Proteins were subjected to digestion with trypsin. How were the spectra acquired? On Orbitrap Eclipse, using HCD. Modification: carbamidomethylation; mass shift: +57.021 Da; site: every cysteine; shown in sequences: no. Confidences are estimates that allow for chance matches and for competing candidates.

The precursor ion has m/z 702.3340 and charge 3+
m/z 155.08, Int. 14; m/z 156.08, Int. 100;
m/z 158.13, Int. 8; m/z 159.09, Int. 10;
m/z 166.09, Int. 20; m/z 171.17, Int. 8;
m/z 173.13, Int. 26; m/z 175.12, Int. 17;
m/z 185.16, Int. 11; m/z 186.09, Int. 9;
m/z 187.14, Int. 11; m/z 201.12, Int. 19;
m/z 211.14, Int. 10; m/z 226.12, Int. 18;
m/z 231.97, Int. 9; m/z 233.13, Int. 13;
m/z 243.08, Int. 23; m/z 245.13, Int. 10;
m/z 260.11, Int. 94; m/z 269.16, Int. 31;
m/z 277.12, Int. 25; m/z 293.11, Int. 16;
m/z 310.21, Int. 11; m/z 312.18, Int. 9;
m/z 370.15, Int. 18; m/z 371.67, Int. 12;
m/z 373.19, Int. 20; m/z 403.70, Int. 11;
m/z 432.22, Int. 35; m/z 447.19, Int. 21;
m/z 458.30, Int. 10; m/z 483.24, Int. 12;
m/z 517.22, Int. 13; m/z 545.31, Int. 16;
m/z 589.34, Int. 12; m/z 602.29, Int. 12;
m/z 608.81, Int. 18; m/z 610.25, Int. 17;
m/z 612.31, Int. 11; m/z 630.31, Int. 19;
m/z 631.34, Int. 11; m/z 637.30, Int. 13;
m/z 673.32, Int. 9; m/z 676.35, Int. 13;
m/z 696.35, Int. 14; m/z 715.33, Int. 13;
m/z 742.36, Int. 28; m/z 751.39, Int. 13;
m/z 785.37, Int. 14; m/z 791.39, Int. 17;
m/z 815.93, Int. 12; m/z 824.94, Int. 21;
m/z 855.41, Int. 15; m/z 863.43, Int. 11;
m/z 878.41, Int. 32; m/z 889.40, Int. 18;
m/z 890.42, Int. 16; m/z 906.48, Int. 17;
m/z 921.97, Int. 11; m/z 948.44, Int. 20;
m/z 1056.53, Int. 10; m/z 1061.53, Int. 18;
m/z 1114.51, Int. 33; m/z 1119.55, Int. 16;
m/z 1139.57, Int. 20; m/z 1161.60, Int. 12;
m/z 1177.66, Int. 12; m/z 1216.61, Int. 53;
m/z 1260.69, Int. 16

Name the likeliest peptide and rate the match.
MQIMTHFPGAISDMIYIH (very high)

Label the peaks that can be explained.
156.08  y1
260.11  b2
1216.61  y11
432.22  y3
1114.51  b10
878.41  y7
269.16  y2
173.13  int. IS-CO
243.08  b2-NH3
447.19  int. ISDM
373.19  b3
201.12  int. IS
370.15  int. MTH
608.81  y11++
226.12  int. PGA
889.40  b7
1119.55  y10
545.31  y4
155.08  int. PG
676.35  y5
715.33  b13++
517.22  int. MTHF
483.24  int. IMTH
371.67  b6++
245.13  int. IM

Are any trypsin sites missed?
None present.

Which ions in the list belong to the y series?
y1, y2, y3, y4, y5, y7, y10 and y11.